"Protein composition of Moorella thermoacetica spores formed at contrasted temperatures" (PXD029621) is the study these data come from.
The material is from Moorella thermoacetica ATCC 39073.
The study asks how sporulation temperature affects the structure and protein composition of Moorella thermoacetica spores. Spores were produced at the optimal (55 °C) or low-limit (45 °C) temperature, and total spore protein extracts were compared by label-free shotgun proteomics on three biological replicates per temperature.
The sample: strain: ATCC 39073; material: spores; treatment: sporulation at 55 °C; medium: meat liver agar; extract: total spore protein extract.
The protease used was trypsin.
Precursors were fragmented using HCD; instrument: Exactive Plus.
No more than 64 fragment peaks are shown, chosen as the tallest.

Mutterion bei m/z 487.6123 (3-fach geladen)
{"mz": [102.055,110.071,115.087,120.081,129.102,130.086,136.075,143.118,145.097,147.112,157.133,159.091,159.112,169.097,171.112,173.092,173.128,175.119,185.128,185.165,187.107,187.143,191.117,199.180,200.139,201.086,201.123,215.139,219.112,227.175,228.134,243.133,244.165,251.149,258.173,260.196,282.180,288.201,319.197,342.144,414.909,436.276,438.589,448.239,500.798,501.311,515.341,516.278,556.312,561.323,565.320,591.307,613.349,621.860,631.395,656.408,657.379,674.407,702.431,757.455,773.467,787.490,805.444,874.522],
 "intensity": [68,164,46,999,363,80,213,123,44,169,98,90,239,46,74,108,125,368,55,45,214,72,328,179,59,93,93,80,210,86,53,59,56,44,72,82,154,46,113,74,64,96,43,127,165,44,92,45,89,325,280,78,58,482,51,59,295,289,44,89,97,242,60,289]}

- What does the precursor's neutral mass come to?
  Result 1459.815 Da; calc: (m/z − 1.00728) × 3.

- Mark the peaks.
  175.119 is y1 +R, 515.341 is y4 +AIR, 258.173 is y4^2+, 436.276 is y7^2+ +KLD, 500.798 is y8^2+ +E, 565.320 is y9^2+ +E, 621.860 is y10^2+ +L, 414.909 is y10^3+, 657.379 is y11^2+ +A, 438.589 is y11^3+, 219.112 is b2 +FA, 556.312 is y9-H2O^2+, 191.117 is a2, 102.055 is imm(E), 120.081 is imm(F)

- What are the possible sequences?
  FALEEKLDAIRR (very strong, 99%)